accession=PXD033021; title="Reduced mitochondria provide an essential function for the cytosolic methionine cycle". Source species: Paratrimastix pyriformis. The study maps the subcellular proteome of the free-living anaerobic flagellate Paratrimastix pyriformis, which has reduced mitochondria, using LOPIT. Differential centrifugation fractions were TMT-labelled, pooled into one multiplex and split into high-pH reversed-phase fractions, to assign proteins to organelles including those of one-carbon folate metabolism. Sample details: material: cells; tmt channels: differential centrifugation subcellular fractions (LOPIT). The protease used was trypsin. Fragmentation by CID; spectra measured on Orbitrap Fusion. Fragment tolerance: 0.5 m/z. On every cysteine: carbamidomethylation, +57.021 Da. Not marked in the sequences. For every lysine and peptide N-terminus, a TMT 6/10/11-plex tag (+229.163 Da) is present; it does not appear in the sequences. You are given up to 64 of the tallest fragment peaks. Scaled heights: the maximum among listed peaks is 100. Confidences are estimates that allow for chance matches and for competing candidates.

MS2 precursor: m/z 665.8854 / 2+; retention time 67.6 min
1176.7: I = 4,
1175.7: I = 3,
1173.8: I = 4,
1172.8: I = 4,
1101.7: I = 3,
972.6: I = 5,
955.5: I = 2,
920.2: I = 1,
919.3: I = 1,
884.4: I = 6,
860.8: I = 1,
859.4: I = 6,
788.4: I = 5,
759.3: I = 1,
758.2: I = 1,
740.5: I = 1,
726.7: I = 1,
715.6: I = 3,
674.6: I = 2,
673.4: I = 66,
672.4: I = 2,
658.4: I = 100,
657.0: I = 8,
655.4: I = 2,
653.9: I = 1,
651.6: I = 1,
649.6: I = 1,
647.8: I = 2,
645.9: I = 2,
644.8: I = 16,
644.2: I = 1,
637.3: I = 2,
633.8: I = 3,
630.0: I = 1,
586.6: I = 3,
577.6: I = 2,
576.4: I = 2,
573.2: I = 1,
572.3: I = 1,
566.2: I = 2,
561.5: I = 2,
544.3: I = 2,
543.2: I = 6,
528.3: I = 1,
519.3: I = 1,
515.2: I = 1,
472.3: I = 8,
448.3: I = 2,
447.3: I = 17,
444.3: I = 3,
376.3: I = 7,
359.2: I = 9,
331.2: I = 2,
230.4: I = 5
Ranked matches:
1) EIADPEAK	99%
Elemental formula: C53[13C]8H101N11[15N]2O19
Intensity explained: 74%
Backbone bonds with an ion: 6 of 7
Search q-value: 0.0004
Order not shown by the fragments: P5-E6
Interpreted peaks: 658.4 is b4 | 673.4 is y4 | 447.3 is y2 | 359.2 is b1 | 657.0 is prec-H2O(2+) | 472.3 is b2 | 376.3 is y1 | 859.4 is y6 | 543.2 is b3 | 884.4 is b6 | 788.4 is y5 | 972.6 is y7 | 444.3 is a2 | 544.3 is b3 13C | 331.2 is a1 | 448.3 is y2 13C